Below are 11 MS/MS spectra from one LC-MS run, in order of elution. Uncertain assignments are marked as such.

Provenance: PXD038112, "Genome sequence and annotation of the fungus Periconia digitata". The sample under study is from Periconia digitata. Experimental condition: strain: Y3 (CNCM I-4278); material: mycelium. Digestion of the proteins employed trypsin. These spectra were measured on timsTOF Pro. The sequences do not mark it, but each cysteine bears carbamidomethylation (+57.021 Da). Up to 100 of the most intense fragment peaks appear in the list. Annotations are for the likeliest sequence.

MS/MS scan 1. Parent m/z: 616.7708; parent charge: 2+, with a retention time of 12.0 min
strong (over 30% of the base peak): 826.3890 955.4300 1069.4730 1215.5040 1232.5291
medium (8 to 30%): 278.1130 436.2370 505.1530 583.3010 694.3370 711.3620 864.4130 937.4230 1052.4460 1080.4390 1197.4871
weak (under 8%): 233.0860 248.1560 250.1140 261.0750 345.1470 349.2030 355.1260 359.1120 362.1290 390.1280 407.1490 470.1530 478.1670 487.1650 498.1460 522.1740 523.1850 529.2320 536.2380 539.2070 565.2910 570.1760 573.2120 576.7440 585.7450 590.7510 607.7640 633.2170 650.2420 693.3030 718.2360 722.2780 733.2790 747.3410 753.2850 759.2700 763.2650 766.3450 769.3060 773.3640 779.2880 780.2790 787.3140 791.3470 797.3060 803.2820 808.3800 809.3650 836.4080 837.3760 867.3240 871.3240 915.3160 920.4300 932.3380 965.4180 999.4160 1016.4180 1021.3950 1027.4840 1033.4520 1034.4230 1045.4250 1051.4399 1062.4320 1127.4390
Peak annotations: y2 +TK 248.1560; y3 +T 349.2030; y4 +S 436.2370; y5 +F 583.3010; y6 +Q 711.3620; y7 +D 826.3890; y8 +E 955.4300; y9 +N 1069.4730; b2 +YN 278.1130; b3 +E 407.1490; b4 +D 522.1740; b5 +Q 650.2420; b6 +F 797.3060; y5-H2O 565.2910; y6-NH3 694.3370; y7-H2O 808.3800; y7-NH3 809.3650; y8-H2O 937.4230; y9-NH3 1052.4460; b3-NH3 390.1280; b4-NH3 505.1530; b5-NH3 633.2170; b6-H2O 779.2880; b6-NH3 780.2790; b7-NH3 867.3240; a2 250.1140; a6 769.3060; p-H2O++ 607.7640; p 1232.5291
Possible sequences:
#1 YNEDQFSTTK, 99%

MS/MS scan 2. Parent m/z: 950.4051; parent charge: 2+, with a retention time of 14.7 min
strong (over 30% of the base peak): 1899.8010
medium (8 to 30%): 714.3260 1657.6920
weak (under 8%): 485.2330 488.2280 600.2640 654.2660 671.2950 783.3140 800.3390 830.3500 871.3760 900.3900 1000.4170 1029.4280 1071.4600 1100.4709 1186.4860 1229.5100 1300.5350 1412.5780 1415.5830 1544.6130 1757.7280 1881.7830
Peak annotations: y4 488.2280; y6 +PE 714.3260; y8 +AD 900.3900; y9 +E 1029.4280; y10 +A 1100.4709; y11 +E 1229.5100; y12 +A 1300.5350; y13 +D 1415.5830; y14 +E 1544.6130; y16 +VN 1757.7280; b5 485.2330; b6 +D 600.2640; b7 +A 671.2950; b8 +E 800.3390; b9 +A 871.3760; b10 +E 1000.4170; b11 +A 1071.4600; b12 +D 1186.4860; b14 +PE 1412.5780; b7-NH3 654.2660; b8-NH3 783.3140; p 1899.8010
Possible sequences:
#1 AAVNEDAEAEADPEPEDK, 99%

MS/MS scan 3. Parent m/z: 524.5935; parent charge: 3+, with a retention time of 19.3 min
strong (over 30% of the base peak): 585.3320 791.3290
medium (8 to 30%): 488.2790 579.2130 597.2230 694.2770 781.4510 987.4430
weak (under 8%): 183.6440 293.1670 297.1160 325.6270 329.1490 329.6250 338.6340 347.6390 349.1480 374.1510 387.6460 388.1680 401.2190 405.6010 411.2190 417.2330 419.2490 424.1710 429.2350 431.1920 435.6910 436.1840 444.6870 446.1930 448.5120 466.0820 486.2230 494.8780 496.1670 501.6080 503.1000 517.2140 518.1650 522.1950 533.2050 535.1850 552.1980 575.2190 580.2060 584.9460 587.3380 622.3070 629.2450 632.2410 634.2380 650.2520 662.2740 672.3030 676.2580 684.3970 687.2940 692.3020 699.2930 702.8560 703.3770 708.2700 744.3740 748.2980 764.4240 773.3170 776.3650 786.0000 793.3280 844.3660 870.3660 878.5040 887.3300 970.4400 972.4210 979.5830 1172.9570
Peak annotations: y4 488.2790; y5 +P 585.3320; y5++ 293.1670; y6 +V 684.3970; y7 +P 781.4510; y8 +P 878.5040; b4 496.1670; b5 +T 597.2230; b6 +P 694.2770; b6++ 347.6390; b7 +P 791.3290; b8++ +P 444.6870; b9 +V 987.4430; y7-NH3 764.4240; b5-H2O 579.2130; b5-NH3 580.2060; b6-H2O 676.2580; b6-H2O++ 338.6340; b7-H2O 773.3170; b7-NH3++ 387.6460; b8-H2O 870.3660; b8-H2O++ 435.6910; b8-NH3++ 436.1840; internal PALE 411.2190
Possible sequences:
#1 ENHDTPPPVPALER, 90%

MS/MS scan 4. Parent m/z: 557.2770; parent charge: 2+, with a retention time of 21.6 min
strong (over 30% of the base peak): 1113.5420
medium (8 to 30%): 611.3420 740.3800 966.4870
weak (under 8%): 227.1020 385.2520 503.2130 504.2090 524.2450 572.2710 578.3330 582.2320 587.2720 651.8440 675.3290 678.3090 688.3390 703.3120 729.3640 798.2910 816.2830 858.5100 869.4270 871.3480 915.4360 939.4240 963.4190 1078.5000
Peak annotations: y3 +PIR 385.2520; y5 +PE 611.3420; y6 +E 740.3800; y7 +E 869.4270; y8 +P 966.4870; b4 503.2130; b8 939.4240; p 1113.5420; internal PEEPE 582.2320
Possible sequences:
#1 FPEEPEPIR, 99%

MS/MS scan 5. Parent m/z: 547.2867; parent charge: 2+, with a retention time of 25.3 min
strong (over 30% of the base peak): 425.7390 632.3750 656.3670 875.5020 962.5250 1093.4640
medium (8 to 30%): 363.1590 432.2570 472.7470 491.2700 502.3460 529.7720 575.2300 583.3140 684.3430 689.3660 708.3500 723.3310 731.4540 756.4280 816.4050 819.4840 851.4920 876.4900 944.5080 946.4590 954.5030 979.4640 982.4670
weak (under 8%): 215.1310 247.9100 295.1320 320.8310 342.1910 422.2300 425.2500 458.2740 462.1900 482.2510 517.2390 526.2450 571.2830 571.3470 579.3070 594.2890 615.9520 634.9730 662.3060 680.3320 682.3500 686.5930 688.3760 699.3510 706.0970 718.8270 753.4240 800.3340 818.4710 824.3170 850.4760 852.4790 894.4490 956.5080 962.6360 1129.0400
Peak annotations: y6 632.3750; y7 +V 731.4540; y8 +S 818.4710; y9 +G 875.5020; y10 +S 962.5250; b5 462.1900; y10-H2O 944.5080; b6-H2O 575.2300
Possible sequences:
#1 MSGSVMLIGAK, 99%

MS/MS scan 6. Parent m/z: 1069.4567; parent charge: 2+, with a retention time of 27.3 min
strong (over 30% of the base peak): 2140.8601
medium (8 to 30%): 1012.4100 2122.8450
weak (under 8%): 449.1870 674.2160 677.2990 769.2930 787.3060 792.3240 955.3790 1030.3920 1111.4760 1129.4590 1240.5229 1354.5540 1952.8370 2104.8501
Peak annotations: y17 1952.8370
Possible sequences:
#1 ANPQEVLDGESMEDSPEYK, 60%

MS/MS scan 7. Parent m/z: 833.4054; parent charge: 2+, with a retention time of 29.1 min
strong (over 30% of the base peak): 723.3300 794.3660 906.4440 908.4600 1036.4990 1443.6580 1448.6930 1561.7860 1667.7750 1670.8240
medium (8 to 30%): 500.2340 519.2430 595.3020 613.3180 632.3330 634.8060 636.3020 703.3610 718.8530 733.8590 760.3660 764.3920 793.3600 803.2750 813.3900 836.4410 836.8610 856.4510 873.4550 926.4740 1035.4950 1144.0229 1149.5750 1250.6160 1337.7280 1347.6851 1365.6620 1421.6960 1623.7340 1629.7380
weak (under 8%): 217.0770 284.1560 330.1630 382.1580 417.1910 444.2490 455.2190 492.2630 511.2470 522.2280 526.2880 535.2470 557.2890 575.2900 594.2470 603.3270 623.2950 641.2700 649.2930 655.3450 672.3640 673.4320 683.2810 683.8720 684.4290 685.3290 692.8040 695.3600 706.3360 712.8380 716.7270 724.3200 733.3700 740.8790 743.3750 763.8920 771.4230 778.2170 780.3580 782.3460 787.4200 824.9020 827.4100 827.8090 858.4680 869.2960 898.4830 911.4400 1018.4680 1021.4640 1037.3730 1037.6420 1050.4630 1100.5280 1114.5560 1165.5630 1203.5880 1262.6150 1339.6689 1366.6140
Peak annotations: y7 793.3600; y8 +L 906.4440; y9 +E 1035.4950; b4 417.1910; b7 +TLE 760.3660; b8 +L 873.4550; y9-NH3 1018.4680; y14-NH3 1561.7860; b3-H2O 284.1560; b5-H2O 500.2340; b6-H2O 613.3180; b9-H2O 926.4740; b11-H2O 1114.5560; p-NH3++ 824.9020
Possible sequences:
#1 STIDTLELASTETER, 90%

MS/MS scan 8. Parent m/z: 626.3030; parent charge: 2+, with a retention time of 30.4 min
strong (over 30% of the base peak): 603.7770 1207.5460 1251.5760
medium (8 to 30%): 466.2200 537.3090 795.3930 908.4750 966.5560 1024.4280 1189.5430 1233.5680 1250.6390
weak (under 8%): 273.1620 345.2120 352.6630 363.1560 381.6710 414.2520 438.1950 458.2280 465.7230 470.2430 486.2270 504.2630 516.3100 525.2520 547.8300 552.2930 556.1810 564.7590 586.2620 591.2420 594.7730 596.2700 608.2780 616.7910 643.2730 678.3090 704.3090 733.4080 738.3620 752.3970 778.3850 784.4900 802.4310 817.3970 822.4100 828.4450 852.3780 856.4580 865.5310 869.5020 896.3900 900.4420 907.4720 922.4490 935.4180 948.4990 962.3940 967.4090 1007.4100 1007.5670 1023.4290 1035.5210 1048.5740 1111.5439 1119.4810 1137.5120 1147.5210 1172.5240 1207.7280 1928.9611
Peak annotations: y7 795.3930; y8 +I 908.4750; y9 +V 1007.5670; y7-NH3 778.3850
Possible sequences:
#1 EDVIGDALTYR, 90%

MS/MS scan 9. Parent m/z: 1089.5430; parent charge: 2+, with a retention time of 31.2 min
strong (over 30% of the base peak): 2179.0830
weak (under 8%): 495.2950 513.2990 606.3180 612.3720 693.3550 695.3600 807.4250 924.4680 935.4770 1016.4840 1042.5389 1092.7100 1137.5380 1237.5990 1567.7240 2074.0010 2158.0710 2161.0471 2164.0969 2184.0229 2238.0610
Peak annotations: y5 606.3180; y6 +S 693.3550; y8 +EL 935.4770; y10 +DS 1137.5380; b5 513.2990; b6 +V 612.3720; b5-H2O 495.2950; b10-H2O 924.4680
Possible sequences:
#1 AIQSIVGDSAVDSELSPAYQK, 90%

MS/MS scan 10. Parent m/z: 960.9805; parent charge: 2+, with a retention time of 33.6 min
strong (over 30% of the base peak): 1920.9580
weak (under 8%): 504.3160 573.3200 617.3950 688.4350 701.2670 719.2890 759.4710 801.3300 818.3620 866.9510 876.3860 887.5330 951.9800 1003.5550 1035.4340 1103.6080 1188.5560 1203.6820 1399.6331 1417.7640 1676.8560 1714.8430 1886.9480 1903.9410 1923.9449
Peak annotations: y4 504.3160; y5 +I 617.3950; y6 +A 688.4350; y7 +A 759.4710; y9 +GA 887.5330; y11 +TD 1103.6080; y14 +SQV 1417.7640; y18++ 866.9510; b8 719.2890; b9 +V 818.3620; y18-H2O 1714.8430; b8-H2O 701.2670; b9-NH3 801.3300; b16-H2O 1399.6331; p-H2O++ 951.9800; p 1920.9580
Possible sequences:
#1 STGGNSSQVTDGAAAILLMK, 90%

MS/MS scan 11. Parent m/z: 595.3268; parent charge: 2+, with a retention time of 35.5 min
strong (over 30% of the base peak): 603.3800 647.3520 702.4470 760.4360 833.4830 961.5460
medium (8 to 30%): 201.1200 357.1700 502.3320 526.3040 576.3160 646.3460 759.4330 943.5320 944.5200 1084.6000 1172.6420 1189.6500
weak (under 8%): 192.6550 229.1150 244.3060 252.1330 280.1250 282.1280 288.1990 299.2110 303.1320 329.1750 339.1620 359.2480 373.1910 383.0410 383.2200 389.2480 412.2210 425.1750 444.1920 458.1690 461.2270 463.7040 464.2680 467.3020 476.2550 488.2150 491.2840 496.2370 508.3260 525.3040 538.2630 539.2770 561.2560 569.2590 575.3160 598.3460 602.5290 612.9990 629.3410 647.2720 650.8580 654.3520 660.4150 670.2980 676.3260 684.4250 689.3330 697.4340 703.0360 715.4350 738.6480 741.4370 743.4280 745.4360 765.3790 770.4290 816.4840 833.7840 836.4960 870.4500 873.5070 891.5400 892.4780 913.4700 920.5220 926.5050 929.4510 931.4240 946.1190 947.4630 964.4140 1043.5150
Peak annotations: y2 +LR 288.1990; y3 +T 389.2480; y4 +L 502.3320; y5 +T 603.3800; y6 +V 702.4470; y7 +M 833.4830; y8 +Q 961.5460; b2 +DL 229.1150; b3 +Q 357.1700; b4 +M 488.2150; y8-H2O 943.5320; y8-NH3 944.5200; b3-H2O 339.1620; a2 201.1200; a3 329.1750; p 1189.6500; internal LQM 373.1910
Possible sequences:
#1 DLQMVTLTLR, 99%